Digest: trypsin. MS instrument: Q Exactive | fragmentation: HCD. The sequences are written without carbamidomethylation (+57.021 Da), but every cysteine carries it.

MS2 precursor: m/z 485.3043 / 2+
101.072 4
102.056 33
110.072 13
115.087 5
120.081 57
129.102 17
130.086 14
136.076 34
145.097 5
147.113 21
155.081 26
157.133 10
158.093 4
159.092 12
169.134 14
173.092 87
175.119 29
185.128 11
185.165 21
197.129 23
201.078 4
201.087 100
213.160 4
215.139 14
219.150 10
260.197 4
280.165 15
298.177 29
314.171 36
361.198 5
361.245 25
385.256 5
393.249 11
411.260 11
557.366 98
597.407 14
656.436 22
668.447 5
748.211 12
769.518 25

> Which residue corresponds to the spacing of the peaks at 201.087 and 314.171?
The gap is 113.084, which matches leucine or isoleucine (L/I), residue mass 113.084.

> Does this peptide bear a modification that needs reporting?
No, none to report.

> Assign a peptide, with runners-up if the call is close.
AELVPVTIK (99%)

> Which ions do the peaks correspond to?
102.06 E immonium, 129.10 y1-H2O, 130.09 y1-NH3, 147.11 y1, 169.13 internal VP-CO, 173.09 a2, 185.17 internal LV-CO, 197.13 internal VP, 201.09 b2, 213.16 internal LV, 215.14 internal TI, 260.20 y2, 280.17 internal PVT-H2O, 298.18 internal PVT, 314.17 b3, 361.25 y3, 411.26 internal PVTI, 557.37 y5, 656.44 y6, 769.52 y7

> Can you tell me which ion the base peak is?
It is b2 at m/z 201.087: the first 2 residues (AE), charge 1+.

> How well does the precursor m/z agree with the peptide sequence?
Using the theoretical m/z of 485.3026, one obtains an error of +3.5 ppm.